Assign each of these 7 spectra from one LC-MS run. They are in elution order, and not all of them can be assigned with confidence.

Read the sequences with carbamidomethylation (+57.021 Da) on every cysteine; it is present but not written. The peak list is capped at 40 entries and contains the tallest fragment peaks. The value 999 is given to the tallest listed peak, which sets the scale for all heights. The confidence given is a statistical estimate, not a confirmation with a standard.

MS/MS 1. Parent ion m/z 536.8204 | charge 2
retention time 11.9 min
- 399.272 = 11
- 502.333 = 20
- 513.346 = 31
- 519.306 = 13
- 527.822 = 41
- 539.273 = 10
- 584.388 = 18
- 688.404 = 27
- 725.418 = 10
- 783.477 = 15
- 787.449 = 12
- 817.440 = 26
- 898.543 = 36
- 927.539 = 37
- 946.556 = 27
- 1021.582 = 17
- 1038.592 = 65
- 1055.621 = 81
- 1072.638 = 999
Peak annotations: 1072.638 -> parent+ | 527.822 -> parent-H2O++ | 927.539 -> y(8)-NH3+ | 898.543 -> b(8)+ | 513.346 -> y(4)+ | 399.272 -> y(3)-NH3+
Possible sequences:
1. QFGARPLKR: 90%
Modifications: none
Error: -3.6 ppm
Matched intensity: 77%
Bond coverage: 2 of 8
Precursor neutral mass: 1071.626 Da

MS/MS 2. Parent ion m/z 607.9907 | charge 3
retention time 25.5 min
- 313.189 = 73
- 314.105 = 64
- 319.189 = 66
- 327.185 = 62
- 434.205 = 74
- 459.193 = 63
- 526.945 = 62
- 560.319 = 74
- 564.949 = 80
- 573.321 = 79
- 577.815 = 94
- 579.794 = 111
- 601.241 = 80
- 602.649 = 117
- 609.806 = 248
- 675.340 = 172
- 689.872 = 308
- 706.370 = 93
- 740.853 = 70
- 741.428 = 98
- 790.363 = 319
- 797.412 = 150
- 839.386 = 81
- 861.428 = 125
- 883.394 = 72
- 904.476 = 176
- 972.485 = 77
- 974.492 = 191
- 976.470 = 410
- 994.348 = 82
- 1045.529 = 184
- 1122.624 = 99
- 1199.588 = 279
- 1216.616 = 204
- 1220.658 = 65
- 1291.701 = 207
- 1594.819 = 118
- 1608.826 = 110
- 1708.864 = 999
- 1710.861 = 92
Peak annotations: 1708.864 -> y(16)+ | 689.872 -> y(13)++ | 1291.701 -> y(12)+ | 797.412 -> y(15)++ | 706.370 -> y(6)+ | 1220.658 -> y(11)+
Possible sequences:
1. IDNTSAVSSIKSEEITK: 45%
2. IDNTSAVSSLKSEEITK: 45%
The I/L forms fit the peaks equally well.
Precursor neutral mass: 1820.950 Da

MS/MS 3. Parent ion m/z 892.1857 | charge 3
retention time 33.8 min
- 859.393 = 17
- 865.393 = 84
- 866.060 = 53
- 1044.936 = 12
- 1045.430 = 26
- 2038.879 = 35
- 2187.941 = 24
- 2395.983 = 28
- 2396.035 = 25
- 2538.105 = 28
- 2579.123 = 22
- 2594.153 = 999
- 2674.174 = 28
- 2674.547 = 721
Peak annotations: 2674.547 -> parent+
Possible sequences:
1. KVTAPVVKPAVIEPITEIKEENAAK: 60%
Precursor neutral mass: 2673.535 Da

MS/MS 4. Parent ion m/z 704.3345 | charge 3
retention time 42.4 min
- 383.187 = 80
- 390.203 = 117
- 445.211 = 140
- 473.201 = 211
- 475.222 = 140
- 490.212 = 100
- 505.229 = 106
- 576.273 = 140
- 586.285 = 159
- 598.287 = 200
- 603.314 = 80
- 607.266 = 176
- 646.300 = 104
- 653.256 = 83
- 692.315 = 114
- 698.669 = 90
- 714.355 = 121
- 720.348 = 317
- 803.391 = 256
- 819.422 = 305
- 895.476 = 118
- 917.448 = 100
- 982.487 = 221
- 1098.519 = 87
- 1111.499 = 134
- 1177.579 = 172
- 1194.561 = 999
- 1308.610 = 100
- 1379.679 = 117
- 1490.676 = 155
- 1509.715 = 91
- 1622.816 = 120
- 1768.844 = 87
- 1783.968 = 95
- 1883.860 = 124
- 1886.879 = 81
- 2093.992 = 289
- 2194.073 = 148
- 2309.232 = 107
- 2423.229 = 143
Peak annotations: 1194.561 -> y(9)+ | 720.348 -> y(5)+ | 819.422 -> y(6)+ | 803.391 -> b(7)+ | 982.487 -> y(7)+ | 473.201 -> b(4)-NH3+ | 607.266 -> y(4)+ | 586.285 -> b(5)-NH3+ | 1490.676 -> y(12)-H2O+ | 475.222 -> internal PDYV | 1111.499 -> b(10)-H2O+ | 1883.860 -> y(15)+ | 714.355 -> b(6)-H2O+ | 390.203 -> internal FLE | 505.229 -> internal DFLE | 646.300 -> y(10)-NH3++ | 1308.610 -> y(10)+ | 917.448 -> b(8)+ | 698.669 -> parent-NH3+++ | 1768.844 -> y(14)+ | 603.314 -> b(5)+
Possible sequences:
1. QVDFLEANPDYVICYHK: 99%
Modifications: only the fixed ones
Error: -0.6 ppm
Matched intensity: 63%
Bond coverage: 9 of 16
Precursor neutral mass: 2109.982 Da

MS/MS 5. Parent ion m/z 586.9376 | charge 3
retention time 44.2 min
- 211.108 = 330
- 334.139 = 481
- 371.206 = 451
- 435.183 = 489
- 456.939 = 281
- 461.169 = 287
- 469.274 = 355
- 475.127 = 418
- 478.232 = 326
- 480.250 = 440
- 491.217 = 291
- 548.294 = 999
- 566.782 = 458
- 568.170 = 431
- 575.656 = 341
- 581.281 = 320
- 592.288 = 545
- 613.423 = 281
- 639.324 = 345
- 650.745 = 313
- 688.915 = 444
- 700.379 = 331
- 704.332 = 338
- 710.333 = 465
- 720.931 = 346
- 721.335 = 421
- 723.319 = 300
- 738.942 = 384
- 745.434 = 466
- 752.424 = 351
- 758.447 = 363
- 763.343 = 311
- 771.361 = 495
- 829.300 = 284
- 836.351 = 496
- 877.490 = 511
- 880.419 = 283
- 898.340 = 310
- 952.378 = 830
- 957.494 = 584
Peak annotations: 592.288 -> y(5)+ | 836.351 -> y(7)+ | 721.335 -> y(6)+
Possible sequences:
1. ALAEYLFDDENAMTR: 60%
Precursor neutral mass: 1757.791 Da

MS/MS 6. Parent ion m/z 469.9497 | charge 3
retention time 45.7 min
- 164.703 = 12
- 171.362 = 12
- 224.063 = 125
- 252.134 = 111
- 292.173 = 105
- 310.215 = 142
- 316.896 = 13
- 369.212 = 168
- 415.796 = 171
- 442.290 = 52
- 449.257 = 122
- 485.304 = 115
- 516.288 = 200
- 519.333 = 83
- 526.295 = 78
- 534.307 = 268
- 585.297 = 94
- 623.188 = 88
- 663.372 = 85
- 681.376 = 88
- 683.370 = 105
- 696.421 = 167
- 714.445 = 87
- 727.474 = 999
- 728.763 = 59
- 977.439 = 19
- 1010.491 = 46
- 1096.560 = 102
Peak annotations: 727.474 -> y(7)+ | 534.307 -> b(5)+ | 516.288 -> b(5)-H2O+ | 310.215 -> internal PVL | 485.304 -> y(9)-H2O++ | 681.376 -> b(6)+ | 663.372 -> b(6)-H2O+
Possible sequences:
1. HSPVLFPIVGTLK: 60%
Precursor neutral mass: 1406.827 Da

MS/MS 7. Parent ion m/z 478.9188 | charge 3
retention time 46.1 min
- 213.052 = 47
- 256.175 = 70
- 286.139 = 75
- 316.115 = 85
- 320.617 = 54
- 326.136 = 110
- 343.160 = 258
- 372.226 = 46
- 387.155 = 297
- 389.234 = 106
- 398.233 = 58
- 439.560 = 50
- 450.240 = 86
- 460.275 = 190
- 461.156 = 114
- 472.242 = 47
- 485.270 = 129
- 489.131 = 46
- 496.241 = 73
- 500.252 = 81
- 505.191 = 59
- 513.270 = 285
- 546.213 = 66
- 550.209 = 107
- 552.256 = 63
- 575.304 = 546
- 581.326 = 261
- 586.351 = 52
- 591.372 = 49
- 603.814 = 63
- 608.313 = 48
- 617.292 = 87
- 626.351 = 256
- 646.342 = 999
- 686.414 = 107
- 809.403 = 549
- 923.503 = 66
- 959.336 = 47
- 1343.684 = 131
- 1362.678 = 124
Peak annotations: 646.342 -> y(6)+ | 809.403 -> y(7)+ | 575.304 -> y(5)+ | 513.270 -> b(5)+ | 343.160 -> internal LND | 626.351 -> b(6)+ | 460.275 -> y(4)+ | 485.270 -> a(5)+ | 389.234 -> y(3)+ | 316.115 -> internal DAE | 496.241 -> b(5)-NH3+ | 398.233 -> b(4)+
Possible sequences:
1. GLLNDIYADAEIK: 99%
Modifications: none
Error: -3.9 ppm
Matched intensity: 59%
Bond coverage: 7 of 12
Precursor neutral mass: 1433.735 Da

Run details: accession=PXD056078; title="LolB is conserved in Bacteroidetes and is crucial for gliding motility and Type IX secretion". Source organism: Flavobacterium johnsoniae. Protease used: trypsin. For these measurements the instrument was timsTOF Pro.